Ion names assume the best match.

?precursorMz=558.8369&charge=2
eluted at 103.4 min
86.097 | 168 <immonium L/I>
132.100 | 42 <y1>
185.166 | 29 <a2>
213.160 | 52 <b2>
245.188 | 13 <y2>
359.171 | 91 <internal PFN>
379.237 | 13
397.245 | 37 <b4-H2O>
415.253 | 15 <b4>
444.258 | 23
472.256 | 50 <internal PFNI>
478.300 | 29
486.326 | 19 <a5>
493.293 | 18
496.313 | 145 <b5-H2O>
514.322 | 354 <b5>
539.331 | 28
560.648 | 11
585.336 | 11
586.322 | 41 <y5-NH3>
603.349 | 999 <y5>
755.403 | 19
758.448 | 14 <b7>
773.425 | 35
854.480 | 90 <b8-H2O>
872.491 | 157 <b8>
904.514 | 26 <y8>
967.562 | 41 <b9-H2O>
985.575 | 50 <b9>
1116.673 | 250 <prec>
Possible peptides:
* LVTTVPFNIL - 0.99
PTMs: none
Elemental formula: C54H89N11O14
Monoisotopic mass: 1115.6590 Da
Precursor error: +0.2 ppm
Intensity explained: 93%
Backbone bonds with an ion: 6 of 9
Stretches of unproven order: L1-V2, P6-F7

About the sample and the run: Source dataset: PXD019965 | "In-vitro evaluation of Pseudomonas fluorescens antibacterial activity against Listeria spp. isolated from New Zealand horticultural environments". The biological source of the sample is Pseudomonas fluorescens. Sample conditions: material: cells; medium: BHI broth; time: 24 h growth; extract: whole-cell lysate, tryptic digest. Digestion was done with trypsin. The experiment used TripleTOF 6600 as its mass spectrometer.